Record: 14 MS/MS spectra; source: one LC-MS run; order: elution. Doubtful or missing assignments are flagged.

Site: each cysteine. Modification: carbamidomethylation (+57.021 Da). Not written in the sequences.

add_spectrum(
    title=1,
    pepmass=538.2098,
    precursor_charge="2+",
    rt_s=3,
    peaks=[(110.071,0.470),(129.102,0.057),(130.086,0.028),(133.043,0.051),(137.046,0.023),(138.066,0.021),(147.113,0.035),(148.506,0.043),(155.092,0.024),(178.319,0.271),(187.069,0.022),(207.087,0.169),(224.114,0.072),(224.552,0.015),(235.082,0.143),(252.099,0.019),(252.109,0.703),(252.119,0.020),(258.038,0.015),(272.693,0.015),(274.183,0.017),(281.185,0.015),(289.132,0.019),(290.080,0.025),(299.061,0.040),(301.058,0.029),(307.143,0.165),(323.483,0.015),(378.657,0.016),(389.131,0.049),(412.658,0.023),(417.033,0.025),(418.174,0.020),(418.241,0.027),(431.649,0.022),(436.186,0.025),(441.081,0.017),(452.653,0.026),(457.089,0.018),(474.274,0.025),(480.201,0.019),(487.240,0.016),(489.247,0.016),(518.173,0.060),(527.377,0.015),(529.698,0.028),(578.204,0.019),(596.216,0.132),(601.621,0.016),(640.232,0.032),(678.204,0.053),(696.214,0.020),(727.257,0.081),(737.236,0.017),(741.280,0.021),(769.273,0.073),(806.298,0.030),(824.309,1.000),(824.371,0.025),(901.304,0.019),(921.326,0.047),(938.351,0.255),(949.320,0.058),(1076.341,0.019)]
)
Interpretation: HNPMCECK, 0.99
Formula: C41H66N14O14S3; Theoretical neutral mass: 1074.4045 Da; Intensity explained: 76%; Bond coverage: 7 of 7; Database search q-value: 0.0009
Interpreted peaks: {"immonium H": 110.071, "y1-H2O": 129.102, "y1-NH3": 130.086, "immonium C(cam)": 133.043, "y1": 147.113, "a2": 224.114, "b2-NH3": 235.082, "b2": 252.109, "y2-H2O": 289.132, "int. CE": 290.080, "y2": 307.143, "int. PMC": 389.131, "y6++": 412.658, "y3-H2O": 418.174, "y3": 436.186, "b4": 480.201, "int. PMCE": 518.173, "prec-NH3++": 529.698, "y4-H2O": 578.204, "y4": 596.216, "b5": 640.232, "int. PMCEC": 678.204, "y5": 727.257, "a6": 741.280, "b6": 769.273, "y6-H2O": 806.298, "y6": 824.309, "y7-NH3": 921.326, "y7": 938.351}

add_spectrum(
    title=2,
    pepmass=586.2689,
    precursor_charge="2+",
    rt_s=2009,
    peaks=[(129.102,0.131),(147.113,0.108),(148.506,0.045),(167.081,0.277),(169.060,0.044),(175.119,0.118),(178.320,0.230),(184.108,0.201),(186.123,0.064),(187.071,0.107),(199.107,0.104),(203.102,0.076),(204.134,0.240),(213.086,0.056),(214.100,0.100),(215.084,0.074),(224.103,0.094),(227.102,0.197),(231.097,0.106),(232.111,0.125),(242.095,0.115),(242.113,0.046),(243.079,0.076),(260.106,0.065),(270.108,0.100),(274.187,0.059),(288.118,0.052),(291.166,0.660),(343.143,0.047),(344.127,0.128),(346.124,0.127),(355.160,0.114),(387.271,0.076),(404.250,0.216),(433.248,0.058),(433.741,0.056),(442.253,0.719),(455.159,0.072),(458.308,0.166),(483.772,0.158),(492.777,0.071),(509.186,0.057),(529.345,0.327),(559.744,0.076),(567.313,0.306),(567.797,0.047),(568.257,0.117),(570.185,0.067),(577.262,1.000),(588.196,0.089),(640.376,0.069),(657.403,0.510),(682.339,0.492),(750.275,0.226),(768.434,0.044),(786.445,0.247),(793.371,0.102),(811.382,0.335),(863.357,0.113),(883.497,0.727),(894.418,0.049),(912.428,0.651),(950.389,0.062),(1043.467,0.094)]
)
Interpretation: QMTEDYISGK, 0.99
Formula: C49H78N12O19S; Theoretical neutral mass: 1170.5227 Da; Intensity explained: 52%; Bond coverage: 9 of 9; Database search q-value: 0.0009
Interpreted peaks: {"y1-H2O": 129.102, "y1": 147.113, "y2-H2O": 186.123, "int. TE-CO": 203.102, "y2": 204.134, "int. TE-H2O": 213.086, "int. TE": 231.097, "a2": 232.111, "b2-H2O": 242.095, "b2-NH3": 243.079, "b2": 260.106, "y3": 291.166, "b3-H2O": 343.143, "b3-NH3": 344.127, "int. TED": 346.124, "y4": 404.250, "int. TEDY": 509.186, "y5": 567.313, "prec-H2O++": 577.262, "b5-NH3": 588.196, "y6": 682.339, "b6-H2O": 750.275, "y7-H2O": 793.371, "y7": 811.382, "b7-H2O": 863.357, "y8-H2O": 894.418, "y8": 912.428, "b8-H2O": 950.389, "y9": 1043.467}

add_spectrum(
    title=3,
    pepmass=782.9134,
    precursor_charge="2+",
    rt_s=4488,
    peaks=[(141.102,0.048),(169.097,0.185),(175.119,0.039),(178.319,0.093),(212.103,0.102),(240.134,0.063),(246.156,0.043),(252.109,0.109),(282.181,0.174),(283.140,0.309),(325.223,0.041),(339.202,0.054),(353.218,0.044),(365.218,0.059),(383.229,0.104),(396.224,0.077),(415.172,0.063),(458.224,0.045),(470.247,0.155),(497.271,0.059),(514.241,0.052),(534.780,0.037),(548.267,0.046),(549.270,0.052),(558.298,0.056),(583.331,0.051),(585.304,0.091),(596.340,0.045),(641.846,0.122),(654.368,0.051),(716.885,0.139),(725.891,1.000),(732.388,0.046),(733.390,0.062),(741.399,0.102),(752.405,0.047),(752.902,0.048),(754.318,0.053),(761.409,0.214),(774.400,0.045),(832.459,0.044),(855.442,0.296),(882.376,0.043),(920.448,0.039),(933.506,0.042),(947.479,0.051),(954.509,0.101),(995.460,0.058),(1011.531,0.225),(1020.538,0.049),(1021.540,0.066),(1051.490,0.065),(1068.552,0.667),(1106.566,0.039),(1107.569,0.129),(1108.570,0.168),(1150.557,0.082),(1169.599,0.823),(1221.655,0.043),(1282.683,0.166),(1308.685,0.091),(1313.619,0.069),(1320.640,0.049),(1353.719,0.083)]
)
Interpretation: (+43.01)-APALTGGVNSAISHAR, 0.85; or other, 0.15
Formula: C65H109N23O22; Theoretical neutral mass: 1563.8118 Da; Intensity explained: 69%; Bond coverage: 14 of 15; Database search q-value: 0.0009
Interpreted peaks: {"int. PA-CO": 141.102, "int. PA": 169.097, "y1": 175.119, "b2": 212.103, "y2": 246.156, "int. PAL": 282.181, "b3": 283.140, "int. PALT": 383.229, "b4": 396.224, "y4": 470.247, "b5": 497.271, "y11++": 534.780, "y5": 583.331, "y12++": 585.304, "y13++": 641.846, "y6": 654.368, "y15-H2O++": 716.885, "y15++": 725.891, "y7": 741.399, "prec-NH3++": 774.400, "y8": 855.442, "y9": 954.509, "y10": 1011.531, "y11": 1068.552, "y12": 1169.599, "y13": 1282.683, "y14": 1353.719}

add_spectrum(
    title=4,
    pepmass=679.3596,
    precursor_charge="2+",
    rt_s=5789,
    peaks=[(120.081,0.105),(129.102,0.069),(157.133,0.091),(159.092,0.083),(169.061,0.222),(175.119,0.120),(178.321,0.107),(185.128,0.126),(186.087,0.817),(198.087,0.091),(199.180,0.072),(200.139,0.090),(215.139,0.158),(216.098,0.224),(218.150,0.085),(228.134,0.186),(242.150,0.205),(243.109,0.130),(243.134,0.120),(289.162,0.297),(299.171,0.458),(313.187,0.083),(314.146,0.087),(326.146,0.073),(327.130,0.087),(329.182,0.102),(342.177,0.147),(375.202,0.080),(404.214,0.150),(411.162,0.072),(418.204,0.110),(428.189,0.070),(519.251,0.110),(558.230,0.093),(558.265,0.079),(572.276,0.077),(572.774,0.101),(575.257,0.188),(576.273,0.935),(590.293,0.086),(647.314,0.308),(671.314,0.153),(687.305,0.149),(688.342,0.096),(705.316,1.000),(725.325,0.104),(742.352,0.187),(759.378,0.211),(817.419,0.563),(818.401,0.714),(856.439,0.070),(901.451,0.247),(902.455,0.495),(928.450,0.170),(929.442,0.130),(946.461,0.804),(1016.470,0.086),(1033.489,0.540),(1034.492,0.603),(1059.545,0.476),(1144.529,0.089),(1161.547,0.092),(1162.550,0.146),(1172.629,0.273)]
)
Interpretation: NALLEGLGWGEAK, 0.85; or other, 0.15
Formula: C61H96N16O19; Theoretical neutral mass: 1356.7038 Da; Intensity explained: 35%; Bond coverage: 8 of 12
Interpreted peaks: {"y1-H2O": 129.102, "immonium W": 159.092, "b2-NH3": 169.061, "b2": 186.087, "y2-H2O": 200.139, "y2": 218.150, "int. GLG": 228.134, "b3": 299.171, "y3-H2O": 329.182, "y4": 404.214, "y5": 590.293, "y6": 647.314, "y8": 817.419, "y9-H2O": 928.450, "y9-NH3": 929.442, "y9": 946.461, "y10": 1059.545, "y11": 1172.629}

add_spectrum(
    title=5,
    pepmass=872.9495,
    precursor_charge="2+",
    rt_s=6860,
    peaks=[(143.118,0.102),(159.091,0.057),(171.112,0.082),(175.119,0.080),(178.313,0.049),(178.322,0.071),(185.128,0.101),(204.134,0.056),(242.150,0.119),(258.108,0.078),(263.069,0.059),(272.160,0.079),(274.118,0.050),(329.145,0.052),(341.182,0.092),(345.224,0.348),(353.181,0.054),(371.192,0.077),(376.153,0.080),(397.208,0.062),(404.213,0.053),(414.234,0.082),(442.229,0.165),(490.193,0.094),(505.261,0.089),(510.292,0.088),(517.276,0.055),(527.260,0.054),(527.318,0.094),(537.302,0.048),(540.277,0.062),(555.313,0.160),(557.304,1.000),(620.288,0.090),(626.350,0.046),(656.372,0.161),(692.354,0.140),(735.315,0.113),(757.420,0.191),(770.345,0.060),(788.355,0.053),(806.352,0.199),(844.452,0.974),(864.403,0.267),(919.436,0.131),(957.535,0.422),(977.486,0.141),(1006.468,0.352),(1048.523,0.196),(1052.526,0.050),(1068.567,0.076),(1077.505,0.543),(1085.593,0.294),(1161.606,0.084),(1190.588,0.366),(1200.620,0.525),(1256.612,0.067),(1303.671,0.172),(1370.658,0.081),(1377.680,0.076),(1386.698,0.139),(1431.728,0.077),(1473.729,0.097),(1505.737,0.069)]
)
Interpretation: LAEGALLASLADDTAEGK, 0.99
Formula: C74H125N19O29; Theoretical neutral mass: 1743.8891 Da; Intensity explained: 33%; Bond coverage: 14 of 17; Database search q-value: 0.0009
Interpreted peaks: {"b2": 185.128, "y2": 204.134, "int. GAL": 242.150, "int. AEG": 258.108, "int. LAS": 272.160, "int. AEGA": 329.145, "b4-H2O": 353.181, "b4": 371.192, "y4": 404.213, "a5": 414.234, "b5": 442.229, "y5": 505.261, "a6": 527.318, "b6-H2O": 537.302, "b6": 555.313, "y6": 620.288, "y7": 735.315, "y8": 806.352, "y9": 919.436, "y10": 1006.468, "y11": 1077.505, "y12": 1190.588, "y13": 1303.671, "y15": 1431.728}

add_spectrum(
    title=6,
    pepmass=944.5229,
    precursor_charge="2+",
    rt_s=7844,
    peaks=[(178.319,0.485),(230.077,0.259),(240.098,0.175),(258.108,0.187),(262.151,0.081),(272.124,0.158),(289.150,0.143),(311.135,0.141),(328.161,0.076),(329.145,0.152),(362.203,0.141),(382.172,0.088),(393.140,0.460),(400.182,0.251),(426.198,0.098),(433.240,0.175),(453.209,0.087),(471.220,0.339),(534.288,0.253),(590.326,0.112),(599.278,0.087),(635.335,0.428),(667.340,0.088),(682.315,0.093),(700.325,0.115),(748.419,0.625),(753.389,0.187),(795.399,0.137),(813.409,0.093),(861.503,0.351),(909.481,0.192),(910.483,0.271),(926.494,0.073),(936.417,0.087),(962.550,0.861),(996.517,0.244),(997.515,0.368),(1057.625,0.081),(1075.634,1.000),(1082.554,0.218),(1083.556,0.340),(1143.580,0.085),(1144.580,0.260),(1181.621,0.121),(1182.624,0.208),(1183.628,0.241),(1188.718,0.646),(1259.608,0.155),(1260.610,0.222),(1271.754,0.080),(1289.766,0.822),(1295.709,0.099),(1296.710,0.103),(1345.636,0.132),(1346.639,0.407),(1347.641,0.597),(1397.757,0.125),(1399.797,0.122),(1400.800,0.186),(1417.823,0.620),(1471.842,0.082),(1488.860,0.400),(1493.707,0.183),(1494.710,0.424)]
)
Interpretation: AAEQAQTLLTILTTANTK, 0.99
Formula: C81H142N22O29; Theoretical neutral mass: 1887.0313 Da; Intensity explained: 56%; Bond coverage: 13 of 17; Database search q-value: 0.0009
Interpreted peaks: {"int. EQ-H2O": 240.098, "int. EQ": 258.108, "b3": 272.124, "int. AEQ-H2O": 311.135, "int. QAQ": 328.161, "int. AEQ": 329.145, "y3": 362.203, "b4-H2O": 382.172, "b4": 400.182, "y4": 433.240, "b5-H2O": 453.209, "b5": 471.220, "y5": 534.288, "b6": 599.278, "y6": 635.335, "b7-H2O": 682.315, "b7": 700.325, "y7": 748.419, "b8-H2O": 795.399, "b8": 813.409, "y8": 861.503, "b9": 926.494, "y9": 962.550, "y10-H2O": 1057.625, "y10": 1075.634, "y11": 1188.718, "y12-H2O": 1271.754, "y12": 1289.766, "y13-NH3": 1400.800, "y13": 1417.823, "y14-NH3": 1471.842, "y14": 1488.860}

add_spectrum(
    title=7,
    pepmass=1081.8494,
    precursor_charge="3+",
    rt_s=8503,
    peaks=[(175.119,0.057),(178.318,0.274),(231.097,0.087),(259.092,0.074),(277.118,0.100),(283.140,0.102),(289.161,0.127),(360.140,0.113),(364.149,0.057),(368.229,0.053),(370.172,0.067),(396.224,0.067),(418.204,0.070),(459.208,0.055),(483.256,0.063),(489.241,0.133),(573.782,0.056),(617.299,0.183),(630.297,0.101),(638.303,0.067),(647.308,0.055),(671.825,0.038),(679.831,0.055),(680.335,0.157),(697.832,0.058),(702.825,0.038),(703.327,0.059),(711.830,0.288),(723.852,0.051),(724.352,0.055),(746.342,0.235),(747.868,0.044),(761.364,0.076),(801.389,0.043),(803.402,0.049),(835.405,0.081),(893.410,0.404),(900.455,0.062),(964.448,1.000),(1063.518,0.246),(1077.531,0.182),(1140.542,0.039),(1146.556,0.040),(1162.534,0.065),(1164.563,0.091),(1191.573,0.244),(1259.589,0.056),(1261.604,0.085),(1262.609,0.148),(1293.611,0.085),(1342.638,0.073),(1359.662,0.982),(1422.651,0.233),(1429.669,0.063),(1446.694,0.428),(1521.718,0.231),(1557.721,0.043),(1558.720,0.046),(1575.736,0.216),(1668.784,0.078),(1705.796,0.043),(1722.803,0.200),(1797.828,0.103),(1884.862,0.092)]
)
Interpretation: YPHLAN(-17.03)GVEVTEEVFESPANIAFEQAENR, 0.65; or other, 0.35
Interpreted peaks: {"y1": 175.119, "int. TE": 231.097, "int. EE": 259.092, "int. FE": 277.118, "int. PAN": 283.140, "y2": 289.161, "int. TEE": 360.140, "int. FES": 364.149, "int. SPAN": 370.172, "int. PANI": 396.224, "y3": 418.204, "int. EVTE": 459.208, "y4": 489.241, "b11-H2O++": 573.782, "y5": 617.299, "b12-H2O++": 638.303, "b12++": 647.308, "y12-NH3++": 671.825, "y12++": 680.335, "b13-H2O++": 702.825, "b13-H2O++ M+1": 703.327, "b13++": 711.830, "y13++": 723.852, "y13++ M+1": 724.352, "y6": 746.342, "b14++": 761.364, "b8": 835.405, "y7": 893.410, "b9": 964.448, "b10": 1063.518, "y9": 1077.531, "b21++": 1140.542, "b11-H2O": 1146.556, "b11": 1164.563, "y10": 1191.573, "y11": 1262.609, "b12": 1293.611, "y12-NH3": 1342.638, "y12": 1359.662, "b13": 1422.651, "y13-NH3": 1429.669, "y13": 1446.694, "b14": 1521.718, "y14-H2O": 1557.721, "y14-NH3": 1558.720, "y14": 1575.736, "b15": 1668.784, "y15": 1722.803, "b16": 1797.828, "b17": 1884.862}

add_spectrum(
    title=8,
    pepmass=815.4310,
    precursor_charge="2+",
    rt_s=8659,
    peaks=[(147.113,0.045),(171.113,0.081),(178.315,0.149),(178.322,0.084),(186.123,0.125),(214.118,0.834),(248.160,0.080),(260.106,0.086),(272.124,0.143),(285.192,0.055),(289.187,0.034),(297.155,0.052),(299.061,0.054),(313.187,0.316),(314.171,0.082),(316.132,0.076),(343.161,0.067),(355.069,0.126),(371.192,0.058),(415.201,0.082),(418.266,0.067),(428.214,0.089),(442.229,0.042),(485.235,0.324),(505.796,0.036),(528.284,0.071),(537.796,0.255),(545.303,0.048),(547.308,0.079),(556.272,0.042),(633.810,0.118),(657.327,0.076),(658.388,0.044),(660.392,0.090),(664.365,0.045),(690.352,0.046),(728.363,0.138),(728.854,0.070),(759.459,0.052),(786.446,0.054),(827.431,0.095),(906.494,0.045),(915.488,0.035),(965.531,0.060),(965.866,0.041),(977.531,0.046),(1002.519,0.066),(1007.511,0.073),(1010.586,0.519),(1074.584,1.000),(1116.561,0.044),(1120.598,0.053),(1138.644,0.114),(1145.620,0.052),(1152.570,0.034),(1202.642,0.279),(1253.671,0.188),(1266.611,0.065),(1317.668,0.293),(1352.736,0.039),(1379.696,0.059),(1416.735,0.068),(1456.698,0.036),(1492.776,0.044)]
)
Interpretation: (+43.01)-AVVDGAPAM(+15.99)VLEAVTK, 0.85; or other, 0.15
Formula: C70H120N18O24S; Theoretical neutral mass: 1628.8444 Da; Intensity explained: 76%; Bond coverage: 13 of 15; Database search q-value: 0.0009
Interpreted peaks: {"y1": 147.113, "int. AV": 171.113, "a2": 186.123, "b2": 214.118, "y2": 248.160, "int. VDG": 272.124, "a3": 285.192, "int. GAPA": 297.155, "b3": 313.187, "int. VVD": 314.171, "int. PAM(+15.99)": 316.132, "int. VDGA": 343.161, "int. VVDG": 371.192, "int. PAM(+15.99)V": 415.201, "y4": 418.266, "b4": 428.214, "b5": 485.235, "y10-CH4SO++": 505.796, "int. PAM(+15.99)VL": 528.284, "y10++": 537.796, "y5": 547.308, "b6": 556.272, "int. PAM(+15.99)VLE": 657.327, "y6": 660.392, "y7": 759.459, "y8": 906.494, "y9": 977.531, "y10-CH4SO": 1010.586, "y10": 1074.584, "y12-CH4SO": 1138.644, "y11": 1145.620, "y12": 1202.642, "y13-CH4SO": 1253.671, "y13": 1317.668, "y14-CH4SO": 1352.736, "y14": 1416.735}

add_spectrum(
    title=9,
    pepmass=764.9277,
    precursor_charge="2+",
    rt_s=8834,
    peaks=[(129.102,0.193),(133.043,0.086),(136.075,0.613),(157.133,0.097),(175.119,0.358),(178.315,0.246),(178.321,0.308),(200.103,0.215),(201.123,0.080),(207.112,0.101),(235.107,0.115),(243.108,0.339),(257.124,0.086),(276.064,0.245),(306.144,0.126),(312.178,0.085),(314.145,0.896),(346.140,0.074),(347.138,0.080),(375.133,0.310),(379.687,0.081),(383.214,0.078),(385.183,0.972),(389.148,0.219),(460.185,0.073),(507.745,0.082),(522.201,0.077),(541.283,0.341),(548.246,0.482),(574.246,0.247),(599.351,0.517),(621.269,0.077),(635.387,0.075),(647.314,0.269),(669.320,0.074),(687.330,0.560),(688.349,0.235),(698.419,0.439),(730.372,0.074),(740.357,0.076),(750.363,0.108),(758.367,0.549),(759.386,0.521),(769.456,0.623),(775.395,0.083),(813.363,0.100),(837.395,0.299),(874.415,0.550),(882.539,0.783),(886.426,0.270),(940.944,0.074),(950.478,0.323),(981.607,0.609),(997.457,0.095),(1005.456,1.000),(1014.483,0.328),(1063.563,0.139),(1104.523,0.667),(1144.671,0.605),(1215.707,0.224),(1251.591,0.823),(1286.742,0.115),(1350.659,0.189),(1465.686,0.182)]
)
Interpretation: (+43.01)-AQAAYVLAVPVIDR, 0.90
Formula: C69H113N19O20; Theoretical neutral mass: 1527.8409 Da; Intensity explained: 44%; Bond coverage: 9 of 13; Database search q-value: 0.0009
Interpreted peaks: {"immonium Y": 136.075, "y1": 175.119, "int. QA": 200.103, "int. AY-CO": 207.112, "int. AY": 235.107, "b2": 243.108, "int. AAY": 306.144, "b3": 314.145, "b4": 385.183, "b5": 548.246, "y5": 599.351, "b6": 647.314, "y6": 698.419, "y7": 769.456, "y8": 882.539, "y9": 981.607, "y10": 1144.671, "y11": 1215.707, "y12": 1286.742}

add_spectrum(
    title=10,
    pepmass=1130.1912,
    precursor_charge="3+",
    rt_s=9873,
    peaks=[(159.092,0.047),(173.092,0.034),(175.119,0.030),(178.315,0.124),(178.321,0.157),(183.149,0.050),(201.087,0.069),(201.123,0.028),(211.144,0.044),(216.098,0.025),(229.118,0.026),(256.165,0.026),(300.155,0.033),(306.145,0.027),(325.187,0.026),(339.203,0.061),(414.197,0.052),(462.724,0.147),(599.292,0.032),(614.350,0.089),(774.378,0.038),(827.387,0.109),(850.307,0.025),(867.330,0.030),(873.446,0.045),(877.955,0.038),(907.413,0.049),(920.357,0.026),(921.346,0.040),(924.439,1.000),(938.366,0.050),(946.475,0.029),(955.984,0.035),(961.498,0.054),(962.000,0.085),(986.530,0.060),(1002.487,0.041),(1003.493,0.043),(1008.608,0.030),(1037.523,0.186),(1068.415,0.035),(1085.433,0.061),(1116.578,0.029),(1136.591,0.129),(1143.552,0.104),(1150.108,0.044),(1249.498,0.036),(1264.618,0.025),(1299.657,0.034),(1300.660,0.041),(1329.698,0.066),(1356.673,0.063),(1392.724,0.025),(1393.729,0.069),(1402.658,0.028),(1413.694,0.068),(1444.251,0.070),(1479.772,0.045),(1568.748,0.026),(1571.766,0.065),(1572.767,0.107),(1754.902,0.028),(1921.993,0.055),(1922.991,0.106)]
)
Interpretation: TNQCEYAAFYVEPIQ(+0.98)GTGGYVIPPMNFYR picked at isotope +2, 0.85; or other, 0.15
Formula: C155H220N36O46S2; Theoretical neutral mass: 3385.5424 Da; Intensity explained: 59%; Bond coverage: 15 of 28
Interpreted peaks: {"y1": 175.119, "int. PI-CO": 183.149, "int. VE-CO": 201.123, "int. PI": 211.144, "b2": 216.098, "int. VE": 229.118, "int. IQ(+0.98)G": 300.155, "int. YAA": 306.145, "y6++": 414.197, "y7++": 462.724, "y4": 599.292, "y6": 827.387, "b7-NH3": 850.307, "b7": 867.330, "y7-NH3": 907.413, "b8-H2O": 920.357, "b8-NH3": 921.346, "y7": 924.439, "b8": 938.366, "y17++": 955.984, "y8": 1037.523, "b9-NH3": 1068.415, "b9": 1085.433, "y9": 1136.591, "y10": 1299.657, "y10 M+1": 1300.660, "y11": 1356.673, "y12": 1413.694, "y14": 1571.766, "y14 M+1": 1572.767}

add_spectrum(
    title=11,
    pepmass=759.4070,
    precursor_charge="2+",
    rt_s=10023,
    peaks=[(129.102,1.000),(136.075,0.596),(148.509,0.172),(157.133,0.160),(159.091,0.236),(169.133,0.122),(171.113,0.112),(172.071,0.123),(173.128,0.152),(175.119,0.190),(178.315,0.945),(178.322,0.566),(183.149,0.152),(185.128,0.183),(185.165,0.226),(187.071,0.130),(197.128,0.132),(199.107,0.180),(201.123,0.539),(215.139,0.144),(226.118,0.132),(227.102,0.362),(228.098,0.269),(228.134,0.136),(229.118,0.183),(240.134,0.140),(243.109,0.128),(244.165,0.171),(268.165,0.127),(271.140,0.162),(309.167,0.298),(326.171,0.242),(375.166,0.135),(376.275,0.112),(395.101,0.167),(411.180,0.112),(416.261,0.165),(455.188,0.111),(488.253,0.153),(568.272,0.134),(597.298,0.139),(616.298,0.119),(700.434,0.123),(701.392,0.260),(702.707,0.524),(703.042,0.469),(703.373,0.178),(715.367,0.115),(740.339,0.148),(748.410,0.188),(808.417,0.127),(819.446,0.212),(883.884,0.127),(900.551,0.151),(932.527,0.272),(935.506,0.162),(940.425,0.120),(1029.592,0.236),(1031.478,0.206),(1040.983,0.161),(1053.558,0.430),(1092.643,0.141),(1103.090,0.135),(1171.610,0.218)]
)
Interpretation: (+43.01)-GAVDSLLAFIGQQR, 0.30; or (+43.01)-GAVDSLLAFLGQQR, 0.10; or other, 0.60
Mass alone cannot separate the I and L versions.
Interpreted peaks under the best match: {"b2": 172.071, "y1": 175.119, "b3": 271.140, "b5-H2O": 455.188, "y4": 488.253, "b6-H2O": 568.272, "y6": 748.410, "y7": 819.446, "y8": 932.527}

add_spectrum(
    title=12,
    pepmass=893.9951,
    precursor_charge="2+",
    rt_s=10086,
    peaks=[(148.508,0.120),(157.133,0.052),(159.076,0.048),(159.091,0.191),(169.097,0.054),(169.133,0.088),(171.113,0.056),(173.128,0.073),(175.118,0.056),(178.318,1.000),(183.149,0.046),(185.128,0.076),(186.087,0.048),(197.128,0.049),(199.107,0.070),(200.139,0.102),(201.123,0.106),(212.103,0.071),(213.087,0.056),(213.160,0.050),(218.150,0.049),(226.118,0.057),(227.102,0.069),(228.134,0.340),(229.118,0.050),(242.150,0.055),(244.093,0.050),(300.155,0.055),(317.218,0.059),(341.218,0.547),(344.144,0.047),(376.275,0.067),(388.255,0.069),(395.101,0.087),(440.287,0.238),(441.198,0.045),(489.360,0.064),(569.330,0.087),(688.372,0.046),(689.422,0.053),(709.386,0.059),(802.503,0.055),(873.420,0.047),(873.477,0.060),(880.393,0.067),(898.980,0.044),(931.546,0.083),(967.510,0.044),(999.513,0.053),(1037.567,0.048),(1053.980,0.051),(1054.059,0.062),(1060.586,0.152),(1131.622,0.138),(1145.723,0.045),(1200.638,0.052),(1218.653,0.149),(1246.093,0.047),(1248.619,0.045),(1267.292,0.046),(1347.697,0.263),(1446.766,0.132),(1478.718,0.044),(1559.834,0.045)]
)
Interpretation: (+43.01)-AILVESAEELTSLAVAK, 0.85; or other, 0.15
Formula: C78H135N19O28; Theoretical neutral mass: 1785.9724 Da; Intensity explained: 49%; Bond coverage: 12 of 16; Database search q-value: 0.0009
Interpreted peaks: {"int. LA-CO": 157.133, "int. SA": 159.076, "int. AV": 171.113, "int. LA": 185.128, "a2": 200.139, "y2-NH3": 201.123, "int. LV": 213.160, "y2": 218.150, "b2": 228.134, "int. VE": 229.118, "int. AVA": 242.150, "y3": 317.218, "b3": 341.218, "y4": 388.255, "b4": 440.287, "b5": 569.330, "y7": 689.422, "b7-H2O": 709.386, "y8": 802.503, "y9": 931.546, "y10": 1060.586, "y11": 1131.622, "y12-H2O": 1200.638, "y12": 1218.653, "y13": 1347.697, "y14": 1446.766}

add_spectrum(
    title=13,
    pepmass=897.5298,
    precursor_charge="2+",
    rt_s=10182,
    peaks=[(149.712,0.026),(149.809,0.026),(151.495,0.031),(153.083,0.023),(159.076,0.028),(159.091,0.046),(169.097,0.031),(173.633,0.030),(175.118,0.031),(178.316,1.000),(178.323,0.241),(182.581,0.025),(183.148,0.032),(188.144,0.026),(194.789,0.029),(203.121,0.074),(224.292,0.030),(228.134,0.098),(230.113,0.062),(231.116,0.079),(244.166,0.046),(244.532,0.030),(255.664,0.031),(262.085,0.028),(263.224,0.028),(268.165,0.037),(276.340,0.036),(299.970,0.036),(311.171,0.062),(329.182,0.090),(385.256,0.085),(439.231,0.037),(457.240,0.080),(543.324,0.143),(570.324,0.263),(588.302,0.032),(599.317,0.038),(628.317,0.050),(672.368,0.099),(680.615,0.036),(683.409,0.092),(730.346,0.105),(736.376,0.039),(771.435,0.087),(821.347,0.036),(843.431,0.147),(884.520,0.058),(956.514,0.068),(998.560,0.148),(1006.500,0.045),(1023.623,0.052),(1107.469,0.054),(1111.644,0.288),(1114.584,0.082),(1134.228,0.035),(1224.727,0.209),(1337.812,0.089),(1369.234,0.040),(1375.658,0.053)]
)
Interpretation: (+43.01)-AITQLILNLVEGTPIR, 0.90
Formula: C80H140N22O24; Theoretical neutral mass: 1793.0411 Da; Intensity explained: 42%; Bond coverage: 12 of 15; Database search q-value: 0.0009
Interpreted peaks: {"int. GT": 159.076, "y1": 175.118, "b2": 228.134, "int. TQ": 230.113, "b3-H2O": 311.171, "b3": 329.182, "y3": 385.256, "b4-H2O": 439.231, "b4": 457.240, "y5": 543.324, "b5": 570.324, "y6": 672.368, "b6": 683.409, "y7": 771.435, "y8": 884.520, "y9": 998.560, "b9": 1023.623, "y10": 1111.644, "y11": 1224.727, "y12": 1337.812}

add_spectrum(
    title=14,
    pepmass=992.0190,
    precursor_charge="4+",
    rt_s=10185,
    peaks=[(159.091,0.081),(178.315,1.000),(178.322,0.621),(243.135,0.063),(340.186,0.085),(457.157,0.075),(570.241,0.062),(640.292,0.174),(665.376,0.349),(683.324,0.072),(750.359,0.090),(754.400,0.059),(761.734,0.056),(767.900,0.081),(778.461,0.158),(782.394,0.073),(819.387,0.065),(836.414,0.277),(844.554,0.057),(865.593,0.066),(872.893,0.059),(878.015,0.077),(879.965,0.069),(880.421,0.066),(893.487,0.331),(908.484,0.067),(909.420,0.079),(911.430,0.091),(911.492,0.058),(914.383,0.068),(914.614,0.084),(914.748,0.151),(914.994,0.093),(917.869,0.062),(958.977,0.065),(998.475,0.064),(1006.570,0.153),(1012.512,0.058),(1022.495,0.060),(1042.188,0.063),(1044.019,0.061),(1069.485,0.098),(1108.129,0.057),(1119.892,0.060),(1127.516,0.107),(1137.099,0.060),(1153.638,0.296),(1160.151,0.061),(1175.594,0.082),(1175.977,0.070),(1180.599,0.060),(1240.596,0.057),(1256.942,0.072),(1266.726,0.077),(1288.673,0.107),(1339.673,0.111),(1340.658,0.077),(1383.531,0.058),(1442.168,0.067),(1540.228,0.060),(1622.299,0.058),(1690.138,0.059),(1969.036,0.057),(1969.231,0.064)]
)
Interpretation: EANEPVPVPLELPDEDLLVEIEEQLFIDIPFVFR picked at isotope +1, 0.90
Formula: C185H283N39O57; Theoretical neutral mass: 3963.0445 Da; Intensity explained: 32%; Bond coverage: 10 of 33; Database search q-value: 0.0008
Interpreted peaks: {"int. PLE": 340.186, "int. PDED": 457.157, "int. PDEDL": 570.241, "b6": 640.292, "y5": 665.376, "int. PDEDLL": 683.324, "y6": 778.461, "b8-NH3": 819.387, "b8": 836.414, "y7": 893.487, "y8": 1006.570, "y9": 1153.638, "b11": 1175.594, "y10": 1266.726, "b12": 1288.673}

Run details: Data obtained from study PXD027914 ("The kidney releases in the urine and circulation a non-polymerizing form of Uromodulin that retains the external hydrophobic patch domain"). Proteins were digested with trypsin. Spectra were acquired by HCD fragmentation.